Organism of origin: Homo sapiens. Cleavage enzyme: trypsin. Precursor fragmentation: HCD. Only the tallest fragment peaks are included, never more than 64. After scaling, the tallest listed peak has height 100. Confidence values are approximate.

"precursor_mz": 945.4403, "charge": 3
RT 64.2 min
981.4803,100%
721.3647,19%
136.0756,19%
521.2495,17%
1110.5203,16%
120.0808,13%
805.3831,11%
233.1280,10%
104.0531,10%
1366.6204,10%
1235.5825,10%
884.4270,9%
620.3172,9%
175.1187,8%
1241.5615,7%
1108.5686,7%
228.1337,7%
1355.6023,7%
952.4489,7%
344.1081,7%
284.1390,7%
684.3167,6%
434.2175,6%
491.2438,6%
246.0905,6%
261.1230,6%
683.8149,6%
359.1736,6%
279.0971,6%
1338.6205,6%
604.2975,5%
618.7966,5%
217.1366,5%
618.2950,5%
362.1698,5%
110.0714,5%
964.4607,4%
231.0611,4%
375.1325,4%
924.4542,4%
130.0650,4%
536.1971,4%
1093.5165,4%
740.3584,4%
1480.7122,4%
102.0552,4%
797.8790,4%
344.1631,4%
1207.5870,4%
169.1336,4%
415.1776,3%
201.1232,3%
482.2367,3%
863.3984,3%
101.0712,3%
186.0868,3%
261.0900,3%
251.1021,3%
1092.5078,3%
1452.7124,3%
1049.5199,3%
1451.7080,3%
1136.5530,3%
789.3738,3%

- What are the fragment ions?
  175.1187 y1 +R
434.2175 y4 +GMA
521.2495 y5 +S
620.3172 y6 +V
721.3647 y7 +T
884.4270 y8 +Y
981.4803 y9 +P
491.2438 y9^2+
1110.5203 y10 +E
1241.5615 y11 +M
1355.6023 y12 +N
1093.5165 y18^2+
279.0971 b2 +YD
536.1971 b4 +EQ
805.3831 b6 +IR
952.4489 b7 +F
1235.5825 b9 +PW
618.2950 b9^2+
1366.6204 b10 +M
683.8149 b10^2+
740.3584 b11^2+ +L
964.4607 y9-NH3
482.2367 y9-H2O^2+
1092.5078 y10-H2O
261.0900 b2-H2O
251.1021 a2
924.4542 a7
1207.5870 a9
1338.6205 a10
201.1232 internal TV
228.1337 internal LN
233.1280 internal PY-CO
246.0905 internal NM
261.1230 internal PY
284.1390 internal PW
359.1736 internal MLN
362.1698 internal PYT
375.1325 internal NME
415.1776 internal PWM
101.0712 Imm-Q
102.0552 Imm-E
104.0531 Imm-M
120.0808 Imm-F
136.0756 Imm-Y
618.7966 b9^2+ M+1
684.3167 b10^2+ M+1

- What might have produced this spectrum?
  YDEQIRFPWMLNMEPYTVSGMAR
Match probability: 0.99

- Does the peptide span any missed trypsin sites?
  The count is 1, after R6.